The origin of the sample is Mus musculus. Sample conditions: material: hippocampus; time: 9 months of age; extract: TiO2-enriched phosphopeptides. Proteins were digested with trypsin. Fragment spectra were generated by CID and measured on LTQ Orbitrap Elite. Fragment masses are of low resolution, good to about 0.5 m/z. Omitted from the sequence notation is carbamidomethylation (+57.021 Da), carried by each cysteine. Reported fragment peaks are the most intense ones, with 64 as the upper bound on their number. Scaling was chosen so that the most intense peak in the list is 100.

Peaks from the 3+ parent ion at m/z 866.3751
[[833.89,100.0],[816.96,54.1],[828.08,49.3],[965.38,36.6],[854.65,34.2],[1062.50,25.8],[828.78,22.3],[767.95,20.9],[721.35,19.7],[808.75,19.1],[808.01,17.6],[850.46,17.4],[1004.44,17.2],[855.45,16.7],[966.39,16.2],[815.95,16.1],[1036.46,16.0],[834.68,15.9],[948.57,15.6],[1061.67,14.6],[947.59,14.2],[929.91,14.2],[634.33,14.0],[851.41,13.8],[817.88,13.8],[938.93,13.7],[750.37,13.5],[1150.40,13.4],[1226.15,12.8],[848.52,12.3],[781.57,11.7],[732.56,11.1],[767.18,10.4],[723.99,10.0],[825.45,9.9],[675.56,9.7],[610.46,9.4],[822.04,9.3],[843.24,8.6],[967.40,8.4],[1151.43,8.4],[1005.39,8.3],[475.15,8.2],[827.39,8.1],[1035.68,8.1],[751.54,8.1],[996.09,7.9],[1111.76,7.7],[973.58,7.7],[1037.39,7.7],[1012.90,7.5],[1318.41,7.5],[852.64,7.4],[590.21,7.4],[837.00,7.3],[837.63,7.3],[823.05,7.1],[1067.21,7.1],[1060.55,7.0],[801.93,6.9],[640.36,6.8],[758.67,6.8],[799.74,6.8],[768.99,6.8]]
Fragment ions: y6 634.33 | y7 721.35 | y8 850.46 | y9 965.38 | y10 1036.46 | y12^2 640.36 | y16^2 854.65 | y18^2 996.09 | y21^3 799.74 | b11 1318.41 | b14^2 816.96 | b16^2 938.93 | b22^2 1226.15 | b5-NH3 590.21 | b13-H3PO4^2 732.56 | b14-H3PO4^2 767.95 | b14-H2O^2 808.01 | b15-H3PO4^2 825.45 | b16-H2O^2 929.91 | b19-H2O^2 1060.55 | y11 or y21-H3PO4^2 1150.40 | precursor-H3PO4^3 833.89 | y9 M+1 966.39 | y10 M+1 1037.39
Matches:
1) ISENYS[Phospho]DKSDVENADESSSSILK (prob. 0.50)
2) IS[Phospho]ENYSDKSDVENADESSSSILK (prob. 0.35)
3) ISENYSDKS[Phospho]DVENADESSSSILK (prob. 0.10)
Protein: Electrogenic sodium bicarbonate cotransporter 1 (Slc4a4, O88343)
Protein positions: 60-82
Organism: Mus musculus
Precursor neutral mass: 2596.103 Da